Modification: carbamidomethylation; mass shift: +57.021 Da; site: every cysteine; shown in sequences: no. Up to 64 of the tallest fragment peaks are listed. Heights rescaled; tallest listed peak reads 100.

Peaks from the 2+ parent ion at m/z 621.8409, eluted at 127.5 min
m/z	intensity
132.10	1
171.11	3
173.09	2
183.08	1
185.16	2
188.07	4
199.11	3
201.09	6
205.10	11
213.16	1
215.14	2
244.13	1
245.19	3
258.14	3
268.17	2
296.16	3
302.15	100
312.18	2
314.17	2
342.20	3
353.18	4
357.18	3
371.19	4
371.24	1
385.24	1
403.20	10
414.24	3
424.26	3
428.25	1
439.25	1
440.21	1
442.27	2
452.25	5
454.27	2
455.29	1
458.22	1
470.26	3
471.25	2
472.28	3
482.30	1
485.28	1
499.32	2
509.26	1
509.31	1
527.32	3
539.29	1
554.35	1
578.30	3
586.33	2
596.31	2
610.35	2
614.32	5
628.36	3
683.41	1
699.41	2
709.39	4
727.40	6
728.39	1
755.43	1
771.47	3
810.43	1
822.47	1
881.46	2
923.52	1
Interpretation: EAIGVSGLITPW (confidence 99%)
Precursor error: +1.3 ppm | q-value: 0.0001 | Protein match: Putative aldehyde dehydrogenase (SAV2122, Q99SD6) | Position in protein: 135-146 | Cleavage: one end was not made by the enzyme | Order taken from the database: E1-A2, S6-G7
Peak annotations: 171.11: internal IG, 173.09: a2, 183.08: b2-H2O, 199.11: internal TP, 201.09: b2, 205.10: y1, 215.14: internal IT, 244.13: internal GVS, 258.14: internal SGL, 296.16: b3-H2O, 302.15: y2, 314.17: b3, 353.18: b4-H2O, 371.19: b4, 385.24: internal GLIT, 403.20: y3, 442.27: a5, 452.25: b5-H2O, 470.26: b5, 539.29: b6-H2O, 596.31: b7-H2O, 614.32: b7, 709.39: b8-H2O, 727.40: b8, 822.47: b9-H2O, 923.52: b10-H2O

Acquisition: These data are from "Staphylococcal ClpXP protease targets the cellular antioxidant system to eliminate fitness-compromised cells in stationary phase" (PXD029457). The sample is from Staphylococcus aureus. The protein sample was treated with trypsin for digestion. The measurements were made on Orbitrap Fusion Lumos.